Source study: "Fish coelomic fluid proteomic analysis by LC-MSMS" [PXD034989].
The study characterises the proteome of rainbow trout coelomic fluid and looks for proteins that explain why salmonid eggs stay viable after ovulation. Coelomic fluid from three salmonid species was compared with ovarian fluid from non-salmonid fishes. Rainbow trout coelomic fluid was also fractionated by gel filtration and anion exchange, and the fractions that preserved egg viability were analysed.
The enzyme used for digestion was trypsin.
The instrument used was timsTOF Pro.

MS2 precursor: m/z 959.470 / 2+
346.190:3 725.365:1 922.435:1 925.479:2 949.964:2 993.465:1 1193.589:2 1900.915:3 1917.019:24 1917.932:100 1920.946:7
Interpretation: ATQSSLHSIAYNAIDGNR
Est. probability: 60%
Annotation: 346.19 y(3); 725.37 b(7); 922.44 y(8); 925.48 b(9); 993.47 y(9); 1193.59 y(11)